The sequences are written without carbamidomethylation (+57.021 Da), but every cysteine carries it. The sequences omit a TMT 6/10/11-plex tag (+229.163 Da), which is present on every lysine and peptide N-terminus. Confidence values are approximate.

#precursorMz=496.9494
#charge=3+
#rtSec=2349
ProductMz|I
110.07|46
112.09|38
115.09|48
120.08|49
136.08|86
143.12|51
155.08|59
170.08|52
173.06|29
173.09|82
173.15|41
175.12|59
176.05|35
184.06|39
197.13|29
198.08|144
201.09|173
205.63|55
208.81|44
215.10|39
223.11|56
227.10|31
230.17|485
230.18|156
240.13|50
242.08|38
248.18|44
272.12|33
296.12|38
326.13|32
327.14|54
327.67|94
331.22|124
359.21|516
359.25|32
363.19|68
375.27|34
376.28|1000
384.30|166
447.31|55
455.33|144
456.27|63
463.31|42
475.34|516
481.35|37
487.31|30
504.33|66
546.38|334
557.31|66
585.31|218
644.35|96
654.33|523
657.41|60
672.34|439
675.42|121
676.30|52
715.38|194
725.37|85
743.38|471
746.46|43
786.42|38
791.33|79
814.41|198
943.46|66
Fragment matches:
376.28  y1
654.33  b4-18
475.34  y2
359.21  b1
230.17  tag ion
743.38  b5
672.34  b4
546.38  y3
585.31  b3
814.41  b6
715.38  a5
201.09  internal-AE
331.22  a1
675.42  y4
644.35  a4
725.37  b5-18
173.09  internal-AE-28
557.31  a3
943.46  b7
456.27  b2
657.41  y4-18
746.46  y5
786.42  a6
272.12  internal-AAE
359.25  y1-17
227.10  internal-PE
Proposed peptide: EPESAAEAVK (confidence 0.99)
Mods: only the fixed ones
Molecular formula: C59[13C]8H111N13[15N]2O22
Error: +1.8 ppm
Share of listed intensity explained: 73%
Bond coverage: 9 of 9
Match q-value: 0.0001
From protein: ATP-dependent clpX-like chaperone, mitochondrial (CLPX, O76031)
Residues: 149-158
Observed mass: 1487.826 Da

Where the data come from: Organism of origin: Homo sapiens. Conditions of this sample: run type: fraction series; material: cells; fraction: 1. enzyme=trypsin. Mass spectrometer Q Exactive HF, fragmentation HCD.